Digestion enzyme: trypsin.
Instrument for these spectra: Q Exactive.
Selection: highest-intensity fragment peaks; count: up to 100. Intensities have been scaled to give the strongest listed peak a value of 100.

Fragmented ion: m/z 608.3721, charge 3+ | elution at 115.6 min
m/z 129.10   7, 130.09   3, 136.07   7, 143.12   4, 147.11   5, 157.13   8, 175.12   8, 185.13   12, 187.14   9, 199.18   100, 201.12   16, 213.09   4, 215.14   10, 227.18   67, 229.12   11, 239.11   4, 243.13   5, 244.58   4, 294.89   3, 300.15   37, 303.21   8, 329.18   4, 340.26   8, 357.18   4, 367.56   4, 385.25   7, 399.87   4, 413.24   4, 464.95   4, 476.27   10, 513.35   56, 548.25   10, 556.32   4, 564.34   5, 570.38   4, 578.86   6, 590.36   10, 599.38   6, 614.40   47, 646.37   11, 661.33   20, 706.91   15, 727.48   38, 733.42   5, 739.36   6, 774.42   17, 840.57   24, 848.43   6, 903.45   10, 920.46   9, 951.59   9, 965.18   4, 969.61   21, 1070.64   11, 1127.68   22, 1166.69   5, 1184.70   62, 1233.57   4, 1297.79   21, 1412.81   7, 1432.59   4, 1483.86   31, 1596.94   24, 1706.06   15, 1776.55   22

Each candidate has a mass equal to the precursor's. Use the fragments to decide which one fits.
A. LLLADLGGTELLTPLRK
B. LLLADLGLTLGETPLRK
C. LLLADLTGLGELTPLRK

A, namely LLLADLGGTELLTPLRK. Matched b and y ion counts: 18 for A, 14 for B and 13 for C.

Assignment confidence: secure, 99%
Marked peaks: 129.10: y(1)-18, 130.09: y(1)-17, 147.11: y(1), 157.13: LA-28 internal, 185.13: LA internal, 187.14: LT-28 internal, 199.18: a(2), 201.12: DL-28 internal, 215.14: LT internal, 227.18: b(2), 229.12: DL internal, 243.13: EL internal, 300.15: LAD internal, 303.21: y(2), 329.18: LGGT internal, 340.26: b(3), 357.18: ADLG internal, 413.24: LLAD internal, 513.35: y(4), 564.34: y(10)(2+), 614.40: y(5), 706.91: y(13)(2+), 727.48: y(6), 733.42: y(14)-18(2+), 840.57: y(7), 951.59: y(8)-18, 969.61: y(8), 1070.64: y(9), 1127.68: y(10), 1166.69: y(11)-18, 1184.70: y(11), 1297.79: y(12), 1412.81: y(13), 1483.86: y(14), 1596.94: y(15)